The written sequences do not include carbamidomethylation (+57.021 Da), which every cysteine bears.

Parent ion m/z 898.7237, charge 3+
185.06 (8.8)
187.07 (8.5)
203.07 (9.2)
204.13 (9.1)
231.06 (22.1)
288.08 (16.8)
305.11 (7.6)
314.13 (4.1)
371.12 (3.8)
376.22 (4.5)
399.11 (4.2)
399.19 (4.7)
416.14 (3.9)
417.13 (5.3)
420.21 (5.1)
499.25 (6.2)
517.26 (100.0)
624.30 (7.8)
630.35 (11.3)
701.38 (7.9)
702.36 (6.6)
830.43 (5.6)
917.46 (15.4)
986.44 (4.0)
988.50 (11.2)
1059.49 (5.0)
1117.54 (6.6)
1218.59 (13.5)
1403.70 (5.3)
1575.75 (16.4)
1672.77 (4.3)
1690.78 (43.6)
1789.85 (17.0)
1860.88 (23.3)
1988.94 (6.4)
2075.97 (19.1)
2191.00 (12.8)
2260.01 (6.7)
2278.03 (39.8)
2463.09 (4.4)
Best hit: DDGQ[Deamidated]SDSQAVDGDGKTEASEALPSEGK 65%; else DDGQSDSQAVDGDGKTEASEALPSEGK as its M+1 isotope 30%
Protein's organism: Mus musculus; Measured neutral mass: 2693.149 Da
Fragment assignments, taking the likeliest candidate:
ion	m/z
internal GQ[Deamidated]	187.07
a2	203.07
y2	204.13
b2	231.06
b3	288.08
internal PSE	314.13
b4-H2O	399.11
b4	417.13
y4	420.21
y5-H2O	499.25
y5	517.26
y6	630.35
y7	701.38
y14²⁺	702.36
y8	830.43
y9	917.46
y10	988.50
y11	1117.54
y12	1218.59
y14	1403.70
y16	1575.75
y17-H2O	1672.77
y17	1690.78
y18	1789.85
y19	1860.88
y20	1988.94
y21	2075.97
y22	2191.00
y23-H2O	2260.01
y23	2278.03

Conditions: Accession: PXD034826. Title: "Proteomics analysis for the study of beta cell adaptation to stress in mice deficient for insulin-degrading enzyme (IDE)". Sample from Mus musculus. The sample: strain: NOD; material: pancreatic islets. Proteins were digested with trypsin. Instrument: timsTOF. Fragment peaks have been charge-reduced to 1+ wherever their charge could be determined.